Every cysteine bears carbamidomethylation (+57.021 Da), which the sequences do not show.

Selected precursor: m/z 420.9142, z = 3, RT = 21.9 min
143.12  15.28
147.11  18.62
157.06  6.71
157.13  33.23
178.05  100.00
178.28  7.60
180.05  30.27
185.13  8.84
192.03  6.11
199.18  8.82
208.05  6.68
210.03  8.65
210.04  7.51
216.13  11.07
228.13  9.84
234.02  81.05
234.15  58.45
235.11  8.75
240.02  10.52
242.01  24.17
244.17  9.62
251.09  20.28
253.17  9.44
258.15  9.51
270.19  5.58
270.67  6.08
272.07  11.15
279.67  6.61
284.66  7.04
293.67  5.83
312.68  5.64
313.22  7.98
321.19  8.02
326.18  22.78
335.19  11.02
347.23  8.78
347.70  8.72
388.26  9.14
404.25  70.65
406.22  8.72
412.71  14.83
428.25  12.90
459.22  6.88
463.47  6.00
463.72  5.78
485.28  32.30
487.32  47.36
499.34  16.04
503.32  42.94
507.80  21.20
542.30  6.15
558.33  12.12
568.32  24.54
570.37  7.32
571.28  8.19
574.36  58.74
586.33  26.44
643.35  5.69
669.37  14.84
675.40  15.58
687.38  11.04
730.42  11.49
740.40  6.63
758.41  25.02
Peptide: LRTNTTAVGISK
Estimated confidence: 99%
Mods: none; Chemical formula: C53H97N17O18; Theoretical neutral mass: 1259.7197 Da; Error: +0.8 ppm; Share of listed intensity explained: 44%; Cleavages seen: 9 of 11; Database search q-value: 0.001; Protein: Retroelement silencing factor 1 (RESF1, Q9HCM1); Residues: 696-707; Organism: Homo sapiens; Measured neutral mass: 1259.721 Da; Order not shown by the fragments: L1-R2, T3-N4
Assigned peaks: 147.11 y1, 234.15 y2, 347.23 y3, 404.25 y4, 503.32 y5, 574.36 y6, 675.40 y7, 270.19 b2, 485.28 b4, 586.33 b5, 293.67 b5++, 687.38 b6, 758.41 b7, 216.13 y2-H2O, 253.17 b2-NH3, 568.32 b5-H2O, 284.66 b5-H2O++, 669.37 b6-H2O, 335.19 b6-H2O++, 740.40 b7-H2O, 558.33 a5, 730.42 a7, 228.13 int(AVG), 258.15 int(GIS)

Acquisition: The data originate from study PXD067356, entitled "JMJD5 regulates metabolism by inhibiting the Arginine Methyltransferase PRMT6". Species in the dataset: Homo sapiens and Mus musculus. Digestion protease: trypsin. Mass spectrometer Orbitrap Fusion Lumos, fragmentation HCD.